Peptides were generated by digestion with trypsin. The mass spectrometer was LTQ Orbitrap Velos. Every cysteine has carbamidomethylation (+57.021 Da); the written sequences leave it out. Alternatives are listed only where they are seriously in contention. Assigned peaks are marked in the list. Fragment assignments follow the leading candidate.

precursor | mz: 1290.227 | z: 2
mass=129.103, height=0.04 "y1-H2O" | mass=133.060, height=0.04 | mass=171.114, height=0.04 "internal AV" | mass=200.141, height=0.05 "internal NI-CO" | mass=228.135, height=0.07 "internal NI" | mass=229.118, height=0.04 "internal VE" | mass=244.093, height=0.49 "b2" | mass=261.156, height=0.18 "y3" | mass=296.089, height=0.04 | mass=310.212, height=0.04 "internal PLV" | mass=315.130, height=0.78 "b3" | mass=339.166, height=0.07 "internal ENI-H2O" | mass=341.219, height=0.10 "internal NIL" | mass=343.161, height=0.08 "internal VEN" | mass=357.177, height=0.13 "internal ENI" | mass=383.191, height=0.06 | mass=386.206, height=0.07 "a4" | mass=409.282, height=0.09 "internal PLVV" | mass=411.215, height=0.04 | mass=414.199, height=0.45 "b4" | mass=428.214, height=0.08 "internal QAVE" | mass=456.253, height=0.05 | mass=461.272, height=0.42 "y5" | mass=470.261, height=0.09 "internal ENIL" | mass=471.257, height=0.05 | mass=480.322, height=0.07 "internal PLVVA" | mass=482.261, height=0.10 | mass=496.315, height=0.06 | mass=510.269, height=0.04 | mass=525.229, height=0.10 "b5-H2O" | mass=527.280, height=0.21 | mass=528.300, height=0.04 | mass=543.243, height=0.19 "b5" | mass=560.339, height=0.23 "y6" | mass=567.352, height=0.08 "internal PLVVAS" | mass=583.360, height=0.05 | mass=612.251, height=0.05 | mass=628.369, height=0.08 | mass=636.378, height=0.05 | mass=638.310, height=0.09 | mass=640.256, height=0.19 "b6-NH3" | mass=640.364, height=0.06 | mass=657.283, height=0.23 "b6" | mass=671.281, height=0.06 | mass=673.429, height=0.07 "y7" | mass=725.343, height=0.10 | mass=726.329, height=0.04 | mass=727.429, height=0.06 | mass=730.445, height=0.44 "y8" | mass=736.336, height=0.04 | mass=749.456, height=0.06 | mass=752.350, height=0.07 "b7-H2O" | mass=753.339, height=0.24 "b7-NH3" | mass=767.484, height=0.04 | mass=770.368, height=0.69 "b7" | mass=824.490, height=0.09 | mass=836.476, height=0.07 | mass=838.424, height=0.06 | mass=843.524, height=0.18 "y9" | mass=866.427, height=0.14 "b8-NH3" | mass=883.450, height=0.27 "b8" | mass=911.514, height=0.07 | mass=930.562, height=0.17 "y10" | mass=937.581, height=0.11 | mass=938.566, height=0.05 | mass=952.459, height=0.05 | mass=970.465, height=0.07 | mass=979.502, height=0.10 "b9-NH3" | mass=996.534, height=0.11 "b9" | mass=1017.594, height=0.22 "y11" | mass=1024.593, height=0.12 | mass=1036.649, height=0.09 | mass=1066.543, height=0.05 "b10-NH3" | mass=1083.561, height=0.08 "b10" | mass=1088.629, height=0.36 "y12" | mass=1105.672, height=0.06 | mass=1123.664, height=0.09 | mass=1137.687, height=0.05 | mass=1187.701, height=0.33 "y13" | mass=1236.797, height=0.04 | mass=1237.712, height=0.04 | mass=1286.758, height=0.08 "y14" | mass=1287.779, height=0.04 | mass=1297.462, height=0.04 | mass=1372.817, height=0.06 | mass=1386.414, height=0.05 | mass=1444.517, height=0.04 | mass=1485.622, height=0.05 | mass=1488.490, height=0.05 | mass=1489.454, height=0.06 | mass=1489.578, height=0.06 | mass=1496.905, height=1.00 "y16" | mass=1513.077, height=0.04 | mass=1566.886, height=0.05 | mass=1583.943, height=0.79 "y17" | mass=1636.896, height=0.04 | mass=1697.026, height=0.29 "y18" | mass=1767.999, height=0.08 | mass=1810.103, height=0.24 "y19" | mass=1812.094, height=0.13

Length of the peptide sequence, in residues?
A total of 26 residues.

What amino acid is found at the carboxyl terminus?
K (lysine).

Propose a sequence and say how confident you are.
DQAVENILLSPLVVASSLGLVSLGGK
Chance of being right: 0.90

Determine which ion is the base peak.
The signal at m/z 1496.905 is annotated y16: the last 16 residues (PLVVASSLGLVSLGGK), charge 1+.

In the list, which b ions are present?
b2, b3, b4, b5, b6, b7, b8, b9 and b10.

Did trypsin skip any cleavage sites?
None were missed.

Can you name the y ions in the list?
y3, y5, y6, y7, y8, y9, y10, y11, y12, y13, y14, y16, y17, y18 and y19.